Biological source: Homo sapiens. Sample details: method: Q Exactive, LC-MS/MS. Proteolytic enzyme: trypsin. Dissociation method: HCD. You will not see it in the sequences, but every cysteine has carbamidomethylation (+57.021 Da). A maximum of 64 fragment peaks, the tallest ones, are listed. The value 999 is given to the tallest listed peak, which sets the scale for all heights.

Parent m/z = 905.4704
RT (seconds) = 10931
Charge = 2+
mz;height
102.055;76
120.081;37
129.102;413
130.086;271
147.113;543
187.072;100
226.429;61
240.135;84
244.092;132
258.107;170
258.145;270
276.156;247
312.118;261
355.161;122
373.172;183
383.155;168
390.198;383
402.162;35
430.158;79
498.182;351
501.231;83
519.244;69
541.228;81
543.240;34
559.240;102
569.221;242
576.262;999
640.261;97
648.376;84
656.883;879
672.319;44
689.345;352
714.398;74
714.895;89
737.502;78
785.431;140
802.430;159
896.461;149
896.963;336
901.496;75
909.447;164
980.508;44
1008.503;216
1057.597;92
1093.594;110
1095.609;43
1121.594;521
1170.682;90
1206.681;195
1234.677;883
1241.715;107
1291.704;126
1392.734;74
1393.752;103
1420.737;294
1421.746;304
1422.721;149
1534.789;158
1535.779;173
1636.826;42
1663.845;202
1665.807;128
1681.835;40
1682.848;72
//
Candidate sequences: {"[Gln->pyro-Glu]-QEAADAALRVLIGENEK": "99%"}
Mods: cyclisation to pyroglutamate on the N-terminus
Formula: C77H128N22O28
Precursor error: -0.3 ppm
Intensity explained: 92%
Species: Homo sapiens
Observed mass: 1808.926 Da
Peak identities: 147.113 y1; 276.156 y2; 390.198 y3; 519.244 y4; 576.262 y5; 689.345 y6; 802.430 y7; 901.496 y8; 1057.597 y9; 1170.682 y10; 1241.715 y11; 656.883 y12^2+; 714.398 y13^2+; 785.431 y15^2+; 312.118 b3; 383.155 b4; 498.182 b5; 569.221 b6; 640.261 b7; 909.447 b9; 1008.503 b10; 1121.594 b11; 1234.677 b12; 1291.704 b13; 1420.737 b14; 1534.789 b15; 1663.845 b16; 129.102 y1-H2O; 130.086 y1-NH3; 258.145 y2-H2O; 373.172 y3-NH3; 501.231 y4-H2O; 559.240 y5-NH3; 672.319 y6-NH3; 648.376 y12-NH3^2+; 355.161 a4; 541.228 a6; 980.508 a10; 1093.594 a11; 1206.681 a12; 896.461 precursor-H2O^2+; 896.963 precursor-NH3^2+; 187.072 internal AD; 244.092 internal EN; 258.107 internal AAD; 430.158 internal GENE; 102.055 imm. E; 714.895 y13^2+ iso1; 1421.746 b14 iso1; 1535.779 b15 iso1